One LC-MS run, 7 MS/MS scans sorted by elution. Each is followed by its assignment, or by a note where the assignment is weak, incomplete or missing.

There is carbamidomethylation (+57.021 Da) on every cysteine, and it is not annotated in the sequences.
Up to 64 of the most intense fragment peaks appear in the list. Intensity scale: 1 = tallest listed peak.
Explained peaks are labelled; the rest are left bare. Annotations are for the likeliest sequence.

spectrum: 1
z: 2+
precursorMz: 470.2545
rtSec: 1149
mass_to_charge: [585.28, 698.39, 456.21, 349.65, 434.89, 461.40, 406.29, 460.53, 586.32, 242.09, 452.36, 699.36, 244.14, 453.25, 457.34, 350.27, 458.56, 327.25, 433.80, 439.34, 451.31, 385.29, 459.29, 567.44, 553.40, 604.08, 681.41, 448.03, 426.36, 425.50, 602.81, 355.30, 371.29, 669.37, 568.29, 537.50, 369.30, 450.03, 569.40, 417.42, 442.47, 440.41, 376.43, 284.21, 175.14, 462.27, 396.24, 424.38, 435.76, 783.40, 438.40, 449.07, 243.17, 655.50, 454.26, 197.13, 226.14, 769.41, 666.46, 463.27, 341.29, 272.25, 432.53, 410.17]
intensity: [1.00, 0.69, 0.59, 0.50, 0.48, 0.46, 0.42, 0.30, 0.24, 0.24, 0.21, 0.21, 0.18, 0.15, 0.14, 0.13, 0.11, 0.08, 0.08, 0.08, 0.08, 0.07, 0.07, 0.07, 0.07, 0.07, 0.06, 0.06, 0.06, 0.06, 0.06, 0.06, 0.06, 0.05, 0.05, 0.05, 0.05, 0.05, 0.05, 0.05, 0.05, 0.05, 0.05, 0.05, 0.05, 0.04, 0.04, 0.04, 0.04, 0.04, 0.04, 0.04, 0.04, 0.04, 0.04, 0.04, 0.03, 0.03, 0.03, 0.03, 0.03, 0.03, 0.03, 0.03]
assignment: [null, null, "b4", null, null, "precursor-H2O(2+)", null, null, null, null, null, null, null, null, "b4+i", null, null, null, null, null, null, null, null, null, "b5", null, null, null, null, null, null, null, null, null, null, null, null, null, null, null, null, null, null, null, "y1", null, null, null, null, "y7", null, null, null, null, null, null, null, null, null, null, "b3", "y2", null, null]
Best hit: RAIDPDPR (toss-up)
Precursor neutral mass: 938.494 Da

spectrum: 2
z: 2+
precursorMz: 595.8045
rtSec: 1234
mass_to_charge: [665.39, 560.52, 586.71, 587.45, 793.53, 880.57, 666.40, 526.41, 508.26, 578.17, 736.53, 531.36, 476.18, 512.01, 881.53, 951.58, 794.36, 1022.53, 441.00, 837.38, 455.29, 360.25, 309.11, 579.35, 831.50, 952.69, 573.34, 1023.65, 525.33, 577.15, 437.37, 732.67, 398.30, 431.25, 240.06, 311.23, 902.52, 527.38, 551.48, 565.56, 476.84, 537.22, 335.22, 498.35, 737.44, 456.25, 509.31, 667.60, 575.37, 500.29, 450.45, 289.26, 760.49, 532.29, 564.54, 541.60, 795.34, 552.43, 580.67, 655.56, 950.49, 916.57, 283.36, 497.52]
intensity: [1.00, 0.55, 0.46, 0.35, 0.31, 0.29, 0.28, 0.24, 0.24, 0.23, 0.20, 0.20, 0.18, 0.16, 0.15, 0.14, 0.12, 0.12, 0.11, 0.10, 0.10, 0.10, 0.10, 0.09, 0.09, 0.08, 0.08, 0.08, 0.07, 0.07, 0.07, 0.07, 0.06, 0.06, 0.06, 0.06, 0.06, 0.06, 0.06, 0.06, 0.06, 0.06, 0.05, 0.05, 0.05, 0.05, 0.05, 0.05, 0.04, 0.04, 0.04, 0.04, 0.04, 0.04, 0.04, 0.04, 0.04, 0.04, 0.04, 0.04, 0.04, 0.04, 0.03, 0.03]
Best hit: unknown
Precursor neutral mass: 1189.594 Da

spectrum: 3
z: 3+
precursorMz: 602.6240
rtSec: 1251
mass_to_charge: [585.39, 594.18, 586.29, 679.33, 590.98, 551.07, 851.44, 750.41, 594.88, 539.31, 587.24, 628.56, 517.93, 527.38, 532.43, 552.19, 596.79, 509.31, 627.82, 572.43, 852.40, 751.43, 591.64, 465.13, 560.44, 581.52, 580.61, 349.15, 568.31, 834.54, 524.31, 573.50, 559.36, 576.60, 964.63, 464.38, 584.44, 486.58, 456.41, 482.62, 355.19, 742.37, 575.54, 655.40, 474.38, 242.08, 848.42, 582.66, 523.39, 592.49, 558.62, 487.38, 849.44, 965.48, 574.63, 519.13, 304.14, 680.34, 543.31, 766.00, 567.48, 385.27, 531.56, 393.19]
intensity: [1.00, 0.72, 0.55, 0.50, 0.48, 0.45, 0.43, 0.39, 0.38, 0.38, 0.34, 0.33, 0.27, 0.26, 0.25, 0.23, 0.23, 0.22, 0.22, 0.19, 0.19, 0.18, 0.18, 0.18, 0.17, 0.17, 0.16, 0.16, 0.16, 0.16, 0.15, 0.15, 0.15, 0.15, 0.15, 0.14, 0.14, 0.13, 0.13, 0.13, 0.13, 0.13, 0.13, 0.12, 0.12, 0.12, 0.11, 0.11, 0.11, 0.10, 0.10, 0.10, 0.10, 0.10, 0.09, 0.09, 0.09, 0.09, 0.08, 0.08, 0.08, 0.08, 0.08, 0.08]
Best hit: no confident match
Precursor neutral mass: 1804.850 Da

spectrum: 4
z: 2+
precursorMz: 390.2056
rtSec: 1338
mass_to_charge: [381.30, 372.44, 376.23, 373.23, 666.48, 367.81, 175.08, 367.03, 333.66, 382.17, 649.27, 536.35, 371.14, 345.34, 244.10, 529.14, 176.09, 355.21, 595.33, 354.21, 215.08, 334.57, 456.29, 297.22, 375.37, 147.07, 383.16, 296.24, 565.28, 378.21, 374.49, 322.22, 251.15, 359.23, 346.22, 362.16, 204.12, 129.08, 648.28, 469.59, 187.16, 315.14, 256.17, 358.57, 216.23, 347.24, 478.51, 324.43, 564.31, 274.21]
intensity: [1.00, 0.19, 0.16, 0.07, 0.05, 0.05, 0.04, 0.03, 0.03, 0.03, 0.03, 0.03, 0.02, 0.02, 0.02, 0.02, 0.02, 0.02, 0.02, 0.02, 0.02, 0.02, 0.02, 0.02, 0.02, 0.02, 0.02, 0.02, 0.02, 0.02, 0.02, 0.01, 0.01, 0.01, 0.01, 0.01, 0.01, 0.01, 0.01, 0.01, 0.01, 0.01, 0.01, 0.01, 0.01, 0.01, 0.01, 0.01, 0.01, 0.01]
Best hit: unassigned
Precursor neutral mass: 778.397 Da

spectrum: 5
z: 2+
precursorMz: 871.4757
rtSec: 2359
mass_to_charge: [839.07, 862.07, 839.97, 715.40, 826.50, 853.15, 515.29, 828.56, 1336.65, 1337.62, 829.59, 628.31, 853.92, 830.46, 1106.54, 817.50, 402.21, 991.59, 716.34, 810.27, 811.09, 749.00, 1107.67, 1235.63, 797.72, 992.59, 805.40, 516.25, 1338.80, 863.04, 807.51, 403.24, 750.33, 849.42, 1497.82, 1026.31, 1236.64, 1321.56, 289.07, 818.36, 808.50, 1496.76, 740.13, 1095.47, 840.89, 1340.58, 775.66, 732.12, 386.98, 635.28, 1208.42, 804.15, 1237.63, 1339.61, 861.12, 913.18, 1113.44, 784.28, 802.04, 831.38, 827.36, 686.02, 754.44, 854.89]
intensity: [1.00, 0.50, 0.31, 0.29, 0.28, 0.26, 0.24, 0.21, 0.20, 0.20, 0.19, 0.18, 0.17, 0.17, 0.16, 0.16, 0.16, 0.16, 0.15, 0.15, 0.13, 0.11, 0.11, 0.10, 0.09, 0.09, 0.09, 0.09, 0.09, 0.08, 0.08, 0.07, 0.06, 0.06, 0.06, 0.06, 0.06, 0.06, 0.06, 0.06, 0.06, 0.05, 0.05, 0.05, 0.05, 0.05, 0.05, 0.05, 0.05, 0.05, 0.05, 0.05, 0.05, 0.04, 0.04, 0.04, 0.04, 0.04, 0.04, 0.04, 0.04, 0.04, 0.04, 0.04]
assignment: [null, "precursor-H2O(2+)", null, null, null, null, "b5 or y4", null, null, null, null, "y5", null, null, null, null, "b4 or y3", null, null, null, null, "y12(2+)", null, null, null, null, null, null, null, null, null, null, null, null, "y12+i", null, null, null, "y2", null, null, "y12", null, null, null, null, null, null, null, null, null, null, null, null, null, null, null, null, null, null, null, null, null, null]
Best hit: MGGRIDQVEQILLNR (long shot); else SSARPALDDINVKIDK (long shot)
The evidence is split between these peptides.
Precursor neutral mass: 1740.937 Da

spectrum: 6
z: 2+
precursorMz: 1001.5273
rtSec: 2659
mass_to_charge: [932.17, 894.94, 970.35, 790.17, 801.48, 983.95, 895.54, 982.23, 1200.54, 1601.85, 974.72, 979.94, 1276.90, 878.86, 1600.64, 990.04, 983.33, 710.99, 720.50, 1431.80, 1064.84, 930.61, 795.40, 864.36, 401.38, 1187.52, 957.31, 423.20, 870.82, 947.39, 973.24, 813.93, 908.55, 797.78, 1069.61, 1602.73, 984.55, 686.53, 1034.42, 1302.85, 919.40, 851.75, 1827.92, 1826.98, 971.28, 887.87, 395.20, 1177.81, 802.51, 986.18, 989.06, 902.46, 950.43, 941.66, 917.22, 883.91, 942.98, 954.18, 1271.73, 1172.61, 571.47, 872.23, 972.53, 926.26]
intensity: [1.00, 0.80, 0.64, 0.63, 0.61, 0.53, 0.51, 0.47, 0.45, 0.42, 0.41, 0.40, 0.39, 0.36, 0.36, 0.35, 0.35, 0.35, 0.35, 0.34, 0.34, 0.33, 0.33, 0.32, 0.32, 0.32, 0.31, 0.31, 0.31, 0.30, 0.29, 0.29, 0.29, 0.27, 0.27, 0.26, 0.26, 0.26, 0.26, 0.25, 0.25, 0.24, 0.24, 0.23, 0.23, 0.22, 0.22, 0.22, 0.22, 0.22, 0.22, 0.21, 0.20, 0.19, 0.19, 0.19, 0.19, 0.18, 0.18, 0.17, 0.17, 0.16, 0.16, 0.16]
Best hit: none found
Precursor neutral mass: 2001.040 Da

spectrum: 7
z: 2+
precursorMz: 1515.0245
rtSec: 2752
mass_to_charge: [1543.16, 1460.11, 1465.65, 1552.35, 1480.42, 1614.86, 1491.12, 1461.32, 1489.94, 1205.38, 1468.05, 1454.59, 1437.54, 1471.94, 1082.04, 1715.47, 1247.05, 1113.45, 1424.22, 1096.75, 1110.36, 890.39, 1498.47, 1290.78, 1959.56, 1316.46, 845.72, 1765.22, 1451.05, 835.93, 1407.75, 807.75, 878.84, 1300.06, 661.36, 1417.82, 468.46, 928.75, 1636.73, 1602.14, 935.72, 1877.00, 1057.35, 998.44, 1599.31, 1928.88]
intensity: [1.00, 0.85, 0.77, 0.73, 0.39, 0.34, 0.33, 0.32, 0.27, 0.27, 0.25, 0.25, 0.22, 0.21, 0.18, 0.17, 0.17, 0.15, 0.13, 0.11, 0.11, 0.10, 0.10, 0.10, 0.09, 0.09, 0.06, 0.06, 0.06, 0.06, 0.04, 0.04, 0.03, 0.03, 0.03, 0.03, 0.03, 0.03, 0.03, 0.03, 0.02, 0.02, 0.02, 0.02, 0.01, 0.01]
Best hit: no reliable match
Precursor neutral mass: 3028.034 Da

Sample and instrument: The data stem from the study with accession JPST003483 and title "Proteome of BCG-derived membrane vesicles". Sample source (organism): Mycobacterium tuberculosis variant bovis BCG. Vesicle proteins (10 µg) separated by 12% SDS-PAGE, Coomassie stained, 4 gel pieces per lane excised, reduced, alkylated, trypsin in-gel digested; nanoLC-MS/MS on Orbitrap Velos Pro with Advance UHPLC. Experimental condition: strain: BCG; material: membrane vesicles; extract: SDS-PAGE in-gel tryptic digest. Proteins were subjected to digestion with trypsin. Data were collected on LTQ Orbitrap Velos Pro. Fragment masses are of low resolution, good to about 0.5 m/z.